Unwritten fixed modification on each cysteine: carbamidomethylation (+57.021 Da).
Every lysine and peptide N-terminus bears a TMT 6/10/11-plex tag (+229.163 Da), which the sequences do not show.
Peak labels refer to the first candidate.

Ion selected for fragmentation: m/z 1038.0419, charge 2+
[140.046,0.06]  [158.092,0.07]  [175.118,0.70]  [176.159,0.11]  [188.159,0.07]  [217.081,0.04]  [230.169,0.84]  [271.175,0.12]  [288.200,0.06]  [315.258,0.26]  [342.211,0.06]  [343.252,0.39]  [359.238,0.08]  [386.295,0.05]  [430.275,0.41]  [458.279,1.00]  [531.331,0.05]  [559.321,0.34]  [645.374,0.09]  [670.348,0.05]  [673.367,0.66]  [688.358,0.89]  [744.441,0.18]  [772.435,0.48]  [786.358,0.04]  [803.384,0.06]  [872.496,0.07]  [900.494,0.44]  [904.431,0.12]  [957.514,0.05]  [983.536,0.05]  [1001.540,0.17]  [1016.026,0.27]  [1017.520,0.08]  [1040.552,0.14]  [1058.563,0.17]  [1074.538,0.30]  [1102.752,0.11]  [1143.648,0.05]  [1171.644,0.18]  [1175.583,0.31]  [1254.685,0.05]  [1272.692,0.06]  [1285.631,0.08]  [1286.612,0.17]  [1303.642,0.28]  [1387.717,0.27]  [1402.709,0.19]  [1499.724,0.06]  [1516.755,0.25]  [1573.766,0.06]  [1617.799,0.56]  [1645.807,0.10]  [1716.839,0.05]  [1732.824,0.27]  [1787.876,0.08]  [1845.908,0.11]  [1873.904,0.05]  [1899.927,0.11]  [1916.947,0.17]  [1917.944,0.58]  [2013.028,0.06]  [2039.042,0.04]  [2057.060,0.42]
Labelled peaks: 158.092 y1-NH3, 175.118 y1, 217.081 internal DT, 230.169 intact tag, 271.175 y2-NH3, 288.200 y2, 315.258 a1, 342.211 y3-NH3, 343.252 b1, 359.238 y3, 430.275 y4, 458.279 b2, 531.331 a3, 559.321 b3, 645.374 a4, 670.348 y6-H2O, 673.367 b4, 688.358 y6, 744.441 a5, 772.435 b5, 786.358 y7-NH3, 803.384 y7, 872.496 a6, 900.494 b6, 904.431 y8, 983.536 b7-H2O, 1001.540 b7, 1017.520 y9, 1040.552 b8-H2O, 1058.563 b8, 1074.538 y10, 1143.648 a9, 1171.644 b9, 1175.583 y11, 1254.685 b10-H2O, 1272.692 b10, 1285.631 y12-H2O, 1286.612 y12-NH3, 1303.642 y12, 1387.717 b11, 1402.709 y13, 1499.724 b12-NH3, 1516.755 b12, 1617.799 y15, 1645.807 b13, 1716.839 b14, 1732.824 y16, 1787.876 b15
ID: LDTNVQTGLTDEEAAIR (0.99)
Modified residues: only the fixed ones; Molecular formula: C84[13C]4H148N23[15N]O33; Error: -2.5 ppm; Share of listed intensity explained: 83%; Backbone bonds with an ion: 16 of 16; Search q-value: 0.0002; Measured neutral mass: 2074.069 Da; Order not fixed by the main ion series: none

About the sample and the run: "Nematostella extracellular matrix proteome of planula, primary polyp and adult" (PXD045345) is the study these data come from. The specimen is from Nematostella vectensis. The sample: material: decellularized mesoglea (extracellular matrix). The digest was prepared with trypsin. Instrument for these spectra: Q Exactive.